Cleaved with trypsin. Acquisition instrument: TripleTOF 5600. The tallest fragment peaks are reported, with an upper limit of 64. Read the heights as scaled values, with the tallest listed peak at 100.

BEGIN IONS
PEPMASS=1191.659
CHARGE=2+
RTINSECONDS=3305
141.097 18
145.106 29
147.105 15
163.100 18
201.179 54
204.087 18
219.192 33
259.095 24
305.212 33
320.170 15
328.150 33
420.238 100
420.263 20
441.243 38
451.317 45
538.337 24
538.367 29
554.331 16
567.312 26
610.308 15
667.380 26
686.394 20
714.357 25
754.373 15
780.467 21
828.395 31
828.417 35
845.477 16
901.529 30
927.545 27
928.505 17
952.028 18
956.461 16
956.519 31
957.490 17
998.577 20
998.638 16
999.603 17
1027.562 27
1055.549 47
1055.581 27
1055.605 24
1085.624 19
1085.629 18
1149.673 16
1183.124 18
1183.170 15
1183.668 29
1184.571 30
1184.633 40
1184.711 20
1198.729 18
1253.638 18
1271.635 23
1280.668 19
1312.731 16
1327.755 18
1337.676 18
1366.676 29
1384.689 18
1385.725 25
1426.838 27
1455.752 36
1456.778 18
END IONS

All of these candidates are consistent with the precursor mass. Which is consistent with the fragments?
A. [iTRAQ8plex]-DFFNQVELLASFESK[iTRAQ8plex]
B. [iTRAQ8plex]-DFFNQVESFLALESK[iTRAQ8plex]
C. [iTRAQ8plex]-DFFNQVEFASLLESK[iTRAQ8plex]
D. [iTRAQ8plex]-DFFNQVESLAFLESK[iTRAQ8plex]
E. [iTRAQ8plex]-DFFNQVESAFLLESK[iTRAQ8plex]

(D)
Matched b and y ions: 10 for A, 11 for B, 10 for C, 15 for D and 11 for E.

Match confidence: 99%
Peak annotations: {"y1": 451.317, "y3": 667.380, "y4": 780.467, "y5": 927.545, "y6": 998.577, "y9": 1327.755, "b1": 420.238, "b2": 567.312, "b4": 828.417, "b5": 956.461, "b6": 1055.549, "b7": 1184.571, "b8": 1271.635, "b9": 1384.689, "b10": 1455.752, "b9-H2O": 1366.676, "a3": 686.394, "precursor-NH3^2+": 1183.124, "cleaved tag": 305.212}